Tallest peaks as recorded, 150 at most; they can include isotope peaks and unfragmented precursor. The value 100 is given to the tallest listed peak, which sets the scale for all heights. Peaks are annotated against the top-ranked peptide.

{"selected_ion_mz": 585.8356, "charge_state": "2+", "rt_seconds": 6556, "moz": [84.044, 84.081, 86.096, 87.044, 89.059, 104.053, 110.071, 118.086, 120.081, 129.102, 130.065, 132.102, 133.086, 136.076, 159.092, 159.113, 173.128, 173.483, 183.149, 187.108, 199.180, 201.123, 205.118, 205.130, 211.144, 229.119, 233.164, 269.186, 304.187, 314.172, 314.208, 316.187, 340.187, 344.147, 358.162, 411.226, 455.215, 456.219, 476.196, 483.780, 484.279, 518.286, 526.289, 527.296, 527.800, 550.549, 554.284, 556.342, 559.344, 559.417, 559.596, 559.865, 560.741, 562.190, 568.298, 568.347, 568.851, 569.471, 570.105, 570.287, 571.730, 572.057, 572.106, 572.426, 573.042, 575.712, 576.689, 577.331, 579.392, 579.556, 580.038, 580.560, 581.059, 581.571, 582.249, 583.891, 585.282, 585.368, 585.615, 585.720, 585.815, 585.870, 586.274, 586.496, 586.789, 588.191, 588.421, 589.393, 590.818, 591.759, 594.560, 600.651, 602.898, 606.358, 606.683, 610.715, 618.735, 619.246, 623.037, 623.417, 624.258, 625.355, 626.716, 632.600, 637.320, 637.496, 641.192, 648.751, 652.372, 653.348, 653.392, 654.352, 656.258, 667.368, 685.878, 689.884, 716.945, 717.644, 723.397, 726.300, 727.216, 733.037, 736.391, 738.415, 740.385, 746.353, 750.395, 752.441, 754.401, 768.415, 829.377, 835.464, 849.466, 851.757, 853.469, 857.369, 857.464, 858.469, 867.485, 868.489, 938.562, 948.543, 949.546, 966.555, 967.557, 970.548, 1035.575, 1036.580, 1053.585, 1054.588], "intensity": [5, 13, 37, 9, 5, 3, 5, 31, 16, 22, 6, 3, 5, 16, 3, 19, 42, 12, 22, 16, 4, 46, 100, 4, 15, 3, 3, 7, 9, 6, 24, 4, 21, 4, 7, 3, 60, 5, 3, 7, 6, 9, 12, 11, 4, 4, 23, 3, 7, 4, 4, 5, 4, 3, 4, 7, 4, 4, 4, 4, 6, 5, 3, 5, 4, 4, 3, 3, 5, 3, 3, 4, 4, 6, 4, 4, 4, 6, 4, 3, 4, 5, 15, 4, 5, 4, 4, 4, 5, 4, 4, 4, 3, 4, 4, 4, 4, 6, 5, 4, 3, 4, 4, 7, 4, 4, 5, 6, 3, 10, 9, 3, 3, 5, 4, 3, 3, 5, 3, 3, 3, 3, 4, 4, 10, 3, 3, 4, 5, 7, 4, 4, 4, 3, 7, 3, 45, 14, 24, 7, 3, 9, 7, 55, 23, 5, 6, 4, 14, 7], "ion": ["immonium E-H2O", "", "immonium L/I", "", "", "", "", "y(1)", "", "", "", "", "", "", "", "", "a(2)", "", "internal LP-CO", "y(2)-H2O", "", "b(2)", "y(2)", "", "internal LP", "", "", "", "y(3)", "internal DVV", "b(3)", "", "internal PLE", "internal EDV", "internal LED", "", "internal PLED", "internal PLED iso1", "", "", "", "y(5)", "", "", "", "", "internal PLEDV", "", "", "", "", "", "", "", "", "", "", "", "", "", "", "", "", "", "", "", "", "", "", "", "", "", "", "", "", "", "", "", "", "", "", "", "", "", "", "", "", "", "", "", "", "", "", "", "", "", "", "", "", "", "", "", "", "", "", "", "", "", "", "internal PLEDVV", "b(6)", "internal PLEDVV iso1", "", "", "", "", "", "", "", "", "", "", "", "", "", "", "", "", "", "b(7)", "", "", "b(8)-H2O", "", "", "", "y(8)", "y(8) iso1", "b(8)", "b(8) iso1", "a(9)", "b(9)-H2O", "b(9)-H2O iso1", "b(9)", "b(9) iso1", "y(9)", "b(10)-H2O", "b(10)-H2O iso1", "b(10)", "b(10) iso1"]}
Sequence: SLLPLEDVVSV - near certain, 99%
Molecular formula: C53H91N11O18
Monoisotopic mass: 1169.6544 Da
Error: +2.0 ppm
Share of listed intensity explained: 56%
Backbone bonds with an ion: 7 of 10
Taxon: Homo sapiens
Observed mass: 1169.657 Da

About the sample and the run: Species of origin: Homo sapiens. Conditions of this sample: run type: fraction series; strain: SK-N-MC expressing HLA-A*02:01; material: cells; health: Ewing sarcoma; treatment: interferon gamma; dose: 100 IU/mL; time: 24 h; extract: HLA class I peptides (bb7.2 immunoprecipitation); fraction: 7. The peptides under study were measured in the absence of a protease digestion step. The spectra come from Orbitrap Fusion, and fragmentation was by HCD.